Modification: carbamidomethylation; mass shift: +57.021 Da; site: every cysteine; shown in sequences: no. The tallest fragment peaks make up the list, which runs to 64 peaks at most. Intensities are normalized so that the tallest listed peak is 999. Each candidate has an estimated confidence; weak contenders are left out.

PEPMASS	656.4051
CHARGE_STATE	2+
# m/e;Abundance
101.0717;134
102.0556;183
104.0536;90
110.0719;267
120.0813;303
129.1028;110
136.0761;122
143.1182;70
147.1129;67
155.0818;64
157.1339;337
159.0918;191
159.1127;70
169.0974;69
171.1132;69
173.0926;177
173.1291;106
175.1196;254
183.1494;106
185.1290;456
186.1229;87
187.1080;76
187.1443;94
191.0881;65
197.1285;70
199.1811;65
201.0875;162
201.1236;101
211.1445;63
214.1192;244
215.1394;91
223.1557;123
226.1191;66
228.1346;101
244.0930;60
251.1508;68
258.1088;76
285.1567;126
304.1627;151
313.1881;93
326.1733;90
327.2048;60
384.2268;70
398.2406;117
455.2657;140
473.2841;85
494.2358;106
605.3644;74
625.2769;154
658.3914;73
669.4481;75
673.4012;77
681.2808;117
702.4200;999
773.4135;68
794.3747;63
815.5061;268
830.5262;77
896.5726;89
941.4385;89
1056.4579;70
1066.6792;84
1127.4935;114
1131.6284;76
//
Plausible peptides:
#1 LAVNVLPPFITK (confident)
Modified residues: none | Molecular formula: C64H106N14O15 | Monoisotopic mass: 1310.7962 Da | Mass error: -0.4 ppm | Matched intensity: 38% | Bonds covered: 6 of 11 | Protein match: Class I SAM-dependent methyltransferase (SRIMR7_25315, A0ABY3Z659) | Position in protein: 299-310 | Organism: Streptomyces rimosus
Assigned peaks: 147.1129 is y1+, 605.3644 is y5+, 702.4200 is y6+, 815.5061 is y7+, 185.1290 is b2+, 398.2406 is b4+, 129.1028 is y1-H2O+, 157.1339 is a2+, 285.1567 is AVN internal, 313.1881 is VNV internal, 327.2048 is NVL internal, 384.2268 is AVNV internal, 455.2657 is LPPF internal, 120.0813 is immonium F

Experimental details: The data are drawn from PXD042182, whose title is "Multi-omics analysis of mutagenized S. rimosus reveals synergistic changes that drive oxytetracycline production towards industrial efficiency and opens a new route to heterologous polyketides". The sample analysed here came from Streptomyces rimosus subsp. rimosus. Sample conditions: material: cells. Cleavage enzyme: trypsin. Measurements were performed with Q Exactive HF as the instrument. Processing: isotope clusters collapsed and converted to charge 1; other peaks left as measured.